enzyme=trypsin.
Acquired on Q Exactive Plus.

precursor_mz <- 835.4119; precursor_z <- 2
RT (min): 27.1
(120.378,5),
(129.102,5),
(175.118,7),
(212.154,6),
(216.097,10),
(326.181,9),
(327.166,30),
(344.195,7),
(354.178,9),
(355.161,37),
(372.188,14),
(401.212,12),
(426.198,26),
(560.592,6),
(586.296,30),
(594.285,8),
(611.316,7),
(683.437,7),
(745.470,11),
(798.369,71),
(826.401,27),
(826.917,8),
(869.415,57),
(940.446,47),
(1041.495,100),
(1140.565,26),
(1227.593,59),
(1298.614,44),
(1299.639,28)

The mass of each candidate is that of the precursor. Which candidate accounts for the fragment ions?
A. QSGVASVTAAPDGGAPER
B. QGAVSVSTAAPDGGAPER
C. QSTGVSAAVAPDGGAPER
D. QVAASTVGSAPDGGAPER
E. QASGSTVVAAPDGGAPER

A, that is, QSGVASVTAAPDGGAPER. Number of matched b and y ions: 12 for A, 8 for B, 6 for C, 5 for D and 6 for E.

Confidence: 0.99
Peak assignments: 175.12 [y1 +R]; 401.21 [y3 +PE]; 586.30 [y6 +GGA]; 798.37 [y8 +PD]; 869.42 [y9 +A]; 940.45 [y10 +A]; 1041.50 [y11 +T]; 1140.57 [y12 +V]; 1227.59 [y13 +S]; 1298.61 [y14 +A]; 216.10 [b2 +QS]; 372.19 [b4 +GV]; 354.18 [b4-H2O]; 355.16 [b4-NH3]; 426.20 [b5-NH3]; 611.32 [b7-H2O]; 344.20 [a4]; 826.40 [p-H2O(2+)]